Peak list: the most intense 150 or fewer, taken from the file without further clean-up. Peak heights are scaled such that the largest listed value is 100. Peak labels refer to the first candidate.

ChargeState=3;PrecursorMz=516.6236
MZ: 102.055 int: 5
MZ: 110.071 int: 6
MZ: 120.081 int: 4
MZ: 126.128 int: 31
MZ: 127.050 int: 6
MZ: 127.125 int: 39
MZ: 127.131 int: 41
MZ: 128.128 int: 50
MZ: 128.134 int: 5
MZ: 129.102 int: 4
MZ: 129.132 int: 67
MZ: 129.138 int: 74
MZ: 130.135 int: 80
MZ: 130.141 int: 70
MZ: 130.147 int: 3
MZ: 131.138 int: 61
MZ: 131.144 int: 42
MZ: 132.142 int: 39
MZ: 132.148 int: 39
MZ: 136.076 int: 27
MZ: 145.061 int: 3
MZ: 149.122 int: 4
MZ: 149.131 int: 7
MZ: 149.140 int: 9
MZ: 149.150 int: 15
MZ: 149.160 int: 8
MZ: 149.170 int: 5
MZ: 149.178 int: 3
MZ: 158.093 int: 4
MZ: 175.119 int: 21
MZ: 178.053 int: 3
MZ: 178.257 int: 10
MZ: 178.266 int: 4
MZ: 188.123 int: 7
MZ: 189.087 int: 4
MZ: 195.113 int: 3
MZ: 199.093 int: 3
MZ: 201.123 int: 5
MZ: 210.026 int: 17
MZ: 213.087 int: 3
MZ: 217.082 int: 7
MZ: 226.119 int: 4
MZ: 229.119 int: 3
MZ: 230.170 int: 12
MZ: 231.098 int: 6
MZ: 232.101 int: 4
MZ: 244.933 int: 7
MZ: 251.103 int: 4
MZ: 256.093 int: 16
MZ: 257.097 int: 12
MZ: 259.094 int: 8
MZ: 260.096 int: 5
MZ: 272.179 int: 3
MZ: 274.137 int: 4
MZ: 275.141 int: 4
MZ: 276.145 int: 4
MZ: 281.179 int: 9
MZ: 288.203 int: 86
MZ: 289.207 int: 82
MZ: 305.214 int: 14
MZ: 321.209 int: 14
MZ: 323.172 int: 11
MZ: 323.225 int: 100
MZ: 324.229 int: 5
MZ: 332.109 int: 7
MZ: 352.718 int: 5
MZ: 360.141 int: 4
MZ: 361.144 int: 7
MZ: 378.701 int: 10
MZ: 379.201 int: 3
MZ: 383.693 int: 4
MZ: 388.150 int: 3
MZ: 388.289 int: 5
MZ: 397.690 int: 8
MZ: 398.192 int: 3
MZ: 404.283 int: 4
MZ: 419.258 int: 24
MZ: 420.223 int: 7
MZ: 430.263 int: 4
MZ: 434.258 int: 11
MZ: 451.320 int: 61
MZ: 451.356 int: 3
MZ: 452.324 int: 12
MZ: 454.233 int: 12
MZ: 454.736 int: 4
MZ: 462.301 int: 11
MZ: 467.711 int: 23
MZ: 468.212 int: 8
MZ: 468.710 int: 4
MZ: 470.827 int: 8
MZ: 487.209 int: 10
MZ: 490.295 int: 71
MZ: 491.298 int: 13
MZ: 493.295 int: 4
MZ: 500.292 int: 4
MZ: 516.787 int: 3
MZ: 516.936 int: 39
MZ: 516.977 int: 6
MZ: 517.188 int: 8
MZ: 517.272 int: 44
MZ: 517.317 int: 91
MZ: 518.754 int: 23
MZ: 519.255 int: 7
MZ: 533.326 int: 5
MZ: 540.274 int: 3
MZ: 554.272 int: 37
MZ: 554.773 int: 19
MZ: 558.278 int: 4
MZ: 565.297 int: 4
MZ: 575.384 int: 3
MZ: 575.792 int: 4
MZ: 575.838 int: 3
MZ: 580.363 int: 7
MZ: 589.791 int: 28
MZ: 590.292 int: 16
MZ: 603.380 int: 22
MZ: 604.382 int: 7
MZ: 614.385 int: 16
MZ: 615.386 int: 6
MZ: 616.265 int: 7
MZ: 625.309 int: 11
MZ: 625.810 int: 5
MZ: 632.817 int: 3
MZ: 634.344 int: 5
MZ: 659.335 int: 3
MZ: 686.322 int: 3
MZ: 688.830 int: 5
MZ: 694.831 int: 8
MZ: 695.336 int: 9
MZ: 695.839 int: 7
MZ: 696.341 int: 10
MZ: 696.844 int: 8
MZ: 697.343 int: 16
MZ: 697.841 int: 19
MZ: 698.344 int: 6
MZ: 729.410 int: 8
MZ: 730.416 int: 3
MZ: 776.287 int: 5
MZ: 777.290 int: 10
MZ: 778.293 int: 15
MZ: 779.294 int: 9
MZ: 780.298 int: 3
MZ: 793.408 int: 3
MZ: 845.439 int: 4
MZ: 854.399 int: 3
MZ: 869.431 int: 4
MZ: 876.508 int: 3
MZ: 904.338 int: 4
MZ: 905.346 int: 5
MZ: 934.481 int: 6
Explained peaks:
451.320  y1 +K(tmtpro)
614.385  y2 +Y
729.410  y3 +D
419.258  b1 +(tmtpro)-N
490.295  b2 +A
603.380  b3 +I
934.481  b6 +TDD
462.301  a2
575.384  a3
332.109  TDD internal
136.076  imm(Y)
305.214  tag ion
126.128  reporter ion
127.125  reporter ion
127.131  reporter ion
128.128  reporter ion
128.134  reporter ion
129.132  reporter ion
129.138  reporter ion
130.135  reporter ion
130.141  reporter ion
130.147  reporter ion
131.138  reporter ion
131.144  reporter ion
132.142  reporter ion
132.148  reporter ion
452.324  y1+i
491.298  b2+i
604.382  b3+i
615.386  y2+i
730.416  y3+i
Peptide matches:
- (tmtpro)-NAITDDYK(tmtpro)	98%
Calculated mass: 1546.8488 Da | Mass error: +0.1 ppm | Matched intensity: 43% | Cleavages seen: 6 of 7 | Source protein: MAP kinase-activated protein kinase 2 (Mapkapk2, P49138) | Organism: Mus musculus | Neutral mass: 1546.849 Da | Residues whose order the peaks leave open: T4-D5

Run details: Sample organism: Mus musculus. Experimental condition: material: heart. The proteins underwent trypsin digestion. Instrument: Orbitrap Fusion Lumos, HCD.